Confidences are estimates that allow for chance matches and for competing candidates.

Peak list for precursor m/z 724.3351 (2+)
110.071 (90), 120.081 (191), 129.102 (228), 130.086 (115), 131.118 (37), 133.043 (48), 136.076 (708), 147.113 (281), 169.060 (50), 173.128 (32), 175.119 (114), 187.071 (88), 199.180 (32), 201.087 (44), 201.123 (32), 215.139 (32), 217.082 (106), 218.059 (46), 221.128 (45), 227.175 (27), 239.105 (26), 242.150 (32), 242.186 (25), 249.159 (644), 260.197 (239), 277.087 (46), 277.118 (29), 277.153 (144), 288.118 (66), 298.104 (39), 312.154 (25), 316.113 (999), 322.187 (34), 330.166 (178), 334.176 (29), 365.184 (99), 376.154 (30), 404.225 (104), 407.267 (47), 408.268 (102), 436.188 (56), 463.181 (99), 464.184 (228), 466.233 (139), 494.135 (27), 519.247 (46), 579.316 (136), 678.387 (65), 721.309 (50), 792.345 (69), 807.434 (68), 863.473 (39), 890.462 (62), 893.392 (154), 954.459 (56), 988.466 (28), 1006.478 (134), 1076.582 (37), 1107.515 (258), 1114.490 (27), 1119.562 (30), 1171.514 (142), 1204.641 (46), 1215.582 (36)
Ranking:
- YIGC[+57.0215]M[+15.9949]EVLTSMK (confidence 99%)
PTMs: carbamidomethylation on C4 and oxidation on M5
Formula: C61H102N14O20S3
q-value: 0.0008
Measured neutral mass: 1446.656 Da
Stretches of unproven order: Y1-I2, S10-M11
Peak identities:
110.071 90 unknown
120.081 191 unknown
129.102 228 y1-H2O
130.086 115 y1-NH3
131.118 37 unknown
133.043 48 Imm-C(cam)
136.076 708 Imm-Y
147.113 281 y1
169.060 50 unknown
173.128 32 unknown
175.119 114 unknown
187.071 88 unknown
199.180 32 unknown
201.087 44 unknown
201.123 32 unknown
215.139 32 unknown
217.082 106 unknown
218.059 46 unknown
221.128 45 unknown
227.175 27 unknown
239.105 26 unknown
242.150 32 unknown
242.186 25 unknown
249.159 644 a2
260.197 239 unknown
277.087 46 unknown
277.118 29 unknown
277.153 144 b2
288.118 66 unknown
298.104 39 unknown
312.154 25 unknown
316.113 999 unknown
322.187 34 unknown
330.166 178 unknown
334.176 29 b3
365.184 99 y3
376.154 30 internal M[+15.9949]EV
404.225 104 unknown
407.267 47 unknown
408.268 102 unknown
436.188 56 unknown
463.181 99 unknown
464.184 228 unknown
466.233 139 y4
494.135 27 internal GC[+57.0215]M[+15.9949]E
519.247 46 unknown
579.316 136 y5
678.387 65 y6
721.309 50 unknown
792.345 69 unknown
807.434 68 y7
863.473 39 unknown
890.462 62 y8-CH4SO
893.392 154 unknown
954.459 56 y8
988.466 28 unknown
1006.478 134 unknown
1076.582 37 unknown
1107.515 258 y10-CH4SO
1114.490 27 y9
1119.562 30 unknown
1171.514 142 y10
1204.641 46 unknown
1215.582 36 unknown

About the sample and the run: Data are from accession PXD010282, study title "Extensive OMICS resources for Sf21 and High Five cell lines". Organisms in this study: Spodoptera frugiperda and Trichoplusia ni. Experimental condition: strain: Sf21; material: cells; extract: tryptic peptides, high pH reversed-phase prefractionated; method: MaxQuant Andromeda peak list, HCD FTMS. Digestion was done with trypsin. Fragment m/z values are singly charged equivalents where a charge could be assigned, and as recorded otherwise.